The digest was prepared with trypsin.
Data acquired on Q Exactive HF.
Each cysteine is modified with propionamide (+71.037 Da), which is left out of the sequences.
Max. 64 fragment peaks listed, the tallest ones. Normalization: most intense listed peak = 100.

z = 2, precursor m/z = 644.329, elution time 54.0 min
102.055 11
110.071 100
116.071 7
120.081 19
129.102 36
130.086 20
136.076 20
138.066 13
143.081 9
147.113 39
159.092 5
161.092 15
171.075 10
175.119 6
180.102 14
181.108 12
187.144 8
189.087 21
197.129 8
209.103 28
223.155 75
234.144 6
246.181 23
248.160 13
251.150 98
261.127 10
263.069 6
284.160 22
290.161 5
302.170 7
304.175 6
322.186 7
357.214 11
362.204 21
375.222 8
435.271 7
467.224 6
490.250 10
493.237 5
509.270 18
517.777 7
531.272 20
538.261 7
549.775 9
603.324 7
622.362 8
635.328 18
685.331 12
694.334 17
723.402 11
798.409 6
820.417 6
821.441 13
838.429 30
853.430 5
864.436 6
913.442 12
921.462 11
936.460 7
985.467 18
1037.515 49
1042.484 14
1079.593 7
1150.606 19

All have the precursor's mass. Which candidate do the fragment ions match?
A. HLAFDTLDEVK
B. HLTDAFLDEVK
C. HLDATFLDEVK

Choice B (HLTDAFLDEVK). Number of matched b and y ions: 14 for A, 16 for B and 14 for C.

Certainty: good
Marked peaks:
- 102.06: E immonium
- 110.07: H immonium
- 120.08: F immonium
- 129.10: y1-H2O
- 130.09: y1-NH3
- 147.11: y1
- 223.16: a2
- 246.18: y2
- 251.15: b2
- 302.17: y5++
- 357.21: y3-H2O
- 375.22: y3
- 467.22: b4
- 490.25: y4
- 538.26: b5
- 635.33: prec-H2O++
- 685.33: b6
- 798.41: b7
- 821.44: y7
- 913.44: b8
- 936.46: y8
- 1037.52: y9
- 1042.48: b9
- 1150.61: y10
Apparently also in the isolation window: STLM(+15.99)DTLFNTK (2+), giving b2 189.09, y2 248.16, y3 362.20, y4 509.27, y6 723.40, y7 838.43, y8 985.47